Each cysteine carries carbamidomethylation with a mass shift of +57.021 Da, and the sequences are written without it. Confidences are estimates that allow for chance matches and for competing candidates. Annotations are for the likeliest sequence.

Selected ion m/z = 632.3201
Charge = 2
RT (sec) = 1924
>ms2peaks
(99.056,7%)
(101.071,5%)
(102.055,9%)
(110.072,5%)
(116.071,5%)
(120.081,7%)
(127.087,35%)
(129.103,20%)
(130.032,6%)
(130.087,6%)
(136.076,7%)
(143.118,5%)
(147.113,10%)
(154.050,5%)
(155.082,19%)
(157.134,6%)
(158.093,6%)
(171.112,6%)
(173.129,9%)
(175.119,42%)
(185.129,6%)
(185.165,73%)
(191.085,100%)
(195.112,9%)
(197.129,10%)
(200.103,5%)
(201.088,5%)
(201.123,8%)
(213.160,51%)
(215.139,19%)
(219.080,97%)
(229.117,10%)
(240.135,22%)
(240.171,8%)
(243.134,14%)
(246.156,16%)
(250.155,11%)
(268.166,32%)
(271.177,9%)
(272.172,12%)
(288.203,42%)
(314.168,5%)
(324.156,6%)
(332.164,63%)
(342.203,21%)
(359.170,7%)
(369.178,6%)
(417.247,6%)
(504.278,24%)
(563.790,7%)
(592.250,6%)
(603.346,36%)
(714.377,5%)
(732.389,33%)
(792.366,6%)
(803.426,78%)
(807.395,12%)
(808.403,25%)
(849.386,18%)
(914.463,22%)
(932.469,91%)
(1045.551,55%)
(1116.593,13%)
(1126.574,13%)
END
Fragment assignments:
175.119: y(1)
288.203: y(2)
417.247: y(3)
504.278: y(4)
603.346: y(5)
732.389: y(6)
803.426: y(7)
932.469: y(8)
1045.551: y(9)
1116.593: y(10)
219.080: b(2)
332.164: b(3)
158.093: y(1)-NH3
271.177: y(2)-NH3
714.377: y(6)-H2O
914.463: y(8)-H2O
155.082: b(2)-CH4SO
268.166: b(3)-CH4SO
191.085: a(2)
157.134: int. AL-CO
185.129: int. AL
201.088: int. EA
201.123: int. EV-CO
215.139: int. LE-CO
229.117: int. EV
243.134: int. LE
102.055: immonium E
Best match: M[+15.9949]ALEAEVSELR (0.99)
Chemical formula: C52H90N14O20S
Calculated mass: 1262.6177 Da
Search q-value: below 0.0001
Source protein: Myosin heavy chain 14 (MYH14, A0ABI8A7B1)
Protein's organism: Felis catus
Measured neutral mass: 1262.626 Da
Order not fixed by the main ion series: none

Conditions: The sample was obtained from Felis catus. Tissue homogenized in 8 M urea, reduced (TCEP), alkylated (iodoacetamide), trypsin digested, C18 cleaned; nanoLC DDA on Q Exactive HF, mostly 4 h gradients, three replicate runs per tissue. Conditions of this sample: material: brain tissue; health: healthy. The proteins underwent trypsin digestion. MS instrument: Q Exactive HF | fragmentation: HCD.